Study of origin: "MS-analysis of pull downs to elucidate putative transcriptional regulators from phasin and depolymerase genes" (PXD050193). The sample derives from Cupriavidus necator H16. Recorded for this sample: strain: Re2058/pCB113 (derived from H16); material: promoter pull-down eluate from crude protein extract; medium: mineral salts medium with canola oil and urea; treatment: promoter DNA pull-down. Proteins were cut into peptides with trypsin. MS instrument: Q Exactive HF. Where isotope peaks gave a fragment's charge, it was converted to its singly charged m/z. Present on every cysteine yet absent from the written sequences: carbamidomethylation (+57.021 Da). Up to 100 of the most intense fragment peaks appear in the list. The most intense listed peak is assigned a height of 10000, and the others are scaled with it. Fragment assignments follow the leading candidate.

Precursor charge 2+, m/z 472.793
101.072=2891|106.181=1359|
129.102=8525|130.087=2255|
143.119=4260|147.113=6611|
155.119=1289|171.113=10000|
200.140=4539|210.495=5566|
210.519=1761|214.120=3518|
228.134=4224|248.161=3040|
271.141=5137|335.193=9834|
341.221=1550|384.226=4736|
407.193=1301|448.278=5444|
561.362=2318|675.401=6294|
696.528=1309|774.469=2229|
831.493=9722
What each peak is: y1+ at 147.11, y2+ at 248.16, y3+ at 335.19, y4+ at 448.28, y5+ at 561.36, y6+ at 675.40, y7+ at 774.47, y8+ at 831.49, b2+ at 171.11, b4+ at 384.23, y1-H2O+ at 129.10, y1-NH3+ at 130.09, a2+ at 143.12, int. NI-CO at 200.14, int. VN at 214.12, int. NI at 228.13, int. GVN at 271.14, int. NII at 341.22
Likeliest peptide: LGVNIISTK (99%)
Modified residues: none | Molecular formula: C42H77N11O13 | Monoisotopic mass: 943.5702 Da | Cleavages seen: 8 of 8 | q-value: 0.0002 | Protein match: ABC-type transporter, periplasmic component: PAAT family (H16_A0472, Q0KEE9) | Protein positions: 174-182 | Protein's organism: Cupriavidus necator | Measured neutral mass: 943.571 Da | Stretches of unproven order: none